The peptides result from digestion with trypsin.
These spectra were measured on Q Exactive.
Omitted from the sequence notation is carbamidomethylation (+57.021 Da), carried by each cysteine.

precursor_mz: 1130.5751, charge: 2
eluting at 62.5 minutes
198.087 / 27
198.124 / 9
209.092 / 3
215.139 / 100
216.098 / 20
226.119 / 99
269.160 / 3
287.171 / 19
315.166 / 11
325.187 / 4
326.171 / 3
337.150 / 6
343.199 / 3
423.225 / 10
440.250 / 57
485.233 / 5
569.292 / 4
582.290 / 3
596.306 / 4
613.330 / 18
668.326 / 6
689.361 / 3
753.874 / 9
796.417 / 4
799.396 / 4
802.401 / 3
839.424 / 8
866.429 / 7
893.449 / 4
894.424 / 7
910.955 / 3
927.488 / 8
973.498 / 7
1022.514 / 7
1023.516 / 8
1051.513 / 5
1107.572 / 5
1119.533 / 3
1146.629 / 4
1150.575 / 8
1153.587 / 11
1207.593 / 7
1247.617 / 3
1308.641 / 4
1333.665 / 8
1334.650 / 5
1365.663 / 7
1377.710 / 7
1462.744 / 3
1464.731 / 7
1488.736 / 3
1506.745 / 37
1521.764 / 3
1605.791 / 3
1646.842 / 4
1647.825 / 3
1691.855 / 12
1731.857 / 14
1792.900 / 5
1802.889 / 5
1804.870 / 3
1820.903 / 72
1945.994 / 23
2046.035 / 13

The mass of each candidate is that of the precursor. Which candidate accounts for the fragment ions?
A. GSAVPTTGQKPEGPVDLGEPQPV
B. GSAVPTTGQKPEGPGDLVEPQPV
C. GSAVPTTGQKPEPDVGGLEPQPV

The answer is C, GSAVPTTGQKPEPDVGGLEPQPV. Matched b and y ions by option: 20 for A, 19 for B and 23 for C.

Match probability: 99%
Assignments:
  215.14 y(2)
  226.12 internal PQ
  1820.90 b(19)
  440.25 y(4)
  198.09 b(3)-H2O
  1945.99 y(19)
  216.10 b(3)
  287.17 a(4)
  613.33 internal PTTGQK
  2046.04 b(21)
  1691.86 b(18)
  315.17 b(4)
  1153.59 b(12)
  423.23 y(4)-NH3
  198.12 internal PQ-CO
  1333.67 y(13)
  927.49 b(10)
  1023.52 b(21)++
  1464.73 b(15)
  1365.66 b(14)
  973.50 y(19)++
  485.23 internal PTTGQ
  1802.89 b(19)-H2O
  1792.90 a(19)
  1107.57 y(11)
  569.29 y(5)
  1646.84 y(16)
  799.40 b(9)
  796.42 y(8)
  596.31 b(7)-H2O
  325.19 y(3)-H2O
  343.20 y(3)
  910.96 b(19)++
  1521.76 b(16)
  326.17 y(3)-NH3